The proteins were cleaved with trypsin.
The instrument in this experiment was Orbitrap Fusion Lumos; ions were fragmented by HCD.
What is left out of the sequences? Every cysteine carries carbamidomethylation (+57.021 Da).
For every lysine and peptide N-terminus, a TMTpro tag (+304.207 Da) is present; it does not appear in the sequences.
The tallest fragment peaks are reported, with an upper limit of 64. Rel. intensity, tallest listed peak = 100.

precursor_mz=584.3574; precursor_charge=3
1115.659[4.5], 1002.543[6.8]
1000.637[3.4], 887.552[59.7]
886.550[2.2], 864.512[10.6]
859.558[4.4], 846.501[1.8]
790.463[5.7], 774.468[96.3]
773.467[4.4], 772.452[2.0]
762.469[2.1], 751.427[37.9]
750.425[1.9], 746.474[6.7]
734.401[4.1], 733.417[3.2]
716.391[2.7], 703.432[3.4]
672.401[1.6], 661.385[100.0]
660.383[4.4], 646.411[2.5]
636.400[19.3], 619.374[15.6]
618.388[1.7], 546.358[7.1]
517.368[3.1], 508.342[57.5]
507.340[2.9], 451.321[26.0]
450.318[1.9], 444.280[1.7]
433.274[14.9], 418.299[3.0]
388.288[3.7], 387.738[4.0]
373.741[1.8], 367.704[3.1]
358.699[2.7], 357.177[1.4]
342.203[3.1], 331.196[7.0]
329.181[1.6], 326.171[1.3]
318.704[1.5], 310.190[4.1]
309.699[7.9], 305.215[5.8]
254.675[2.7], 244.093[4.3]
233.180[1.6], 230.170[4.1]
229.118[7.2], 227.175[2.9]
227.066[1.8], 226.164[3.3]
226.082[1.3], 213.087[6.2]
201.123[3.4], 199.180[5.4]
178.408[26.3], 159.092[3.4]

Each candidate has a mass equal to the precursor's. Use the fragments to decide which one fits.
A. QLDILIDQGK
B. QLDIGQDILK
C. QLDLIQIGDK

Candidate A, QLDILIDQGK.

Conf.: almost certain, 99%
Interpreted peaks:
| m/z | ion |
|---|---|
| 661.385 | b3 |
| 774.468 | b4 |
| 887.552 | b5 |
| 508.342 | y2 |
| 751.427 | y4 |
| 451.321 | y1 |
| 636.400 | y3 |
| 619.374 | y3-NH3 |
| 433.274 | b1 |
| 864.512 | y5 |
| 229.118 | internal-LD |
| 546.358 | b2 |
| 746.474 | a4 |
| 305.215 | intact tag |
| 199.180 | internal-IL-CO |
| 1115.659 | b7 |
| 859.558 | a5 |
| 244.093 | internal-DQ |
| 734.401 | y4-NH3 |
| 310.190 | y3-NH3^2+ |
| 201.123 | internal-LD-CO |
| 1000.637 | b6 |
| 226.164 | y1^2+ |
| 733.417 | y4-H2O |
| 342.203 | internal-LDI |
| 367.704 | y4-NH3^2+ |
| 227.175 | internal-IL |
| 254.675 | y2^2+ |
| 846.501 | y5-H2O |
| 618.388 | y3-H2O |
| 318.704 | y3^2+ |
| 357.177 | internal-IDQ |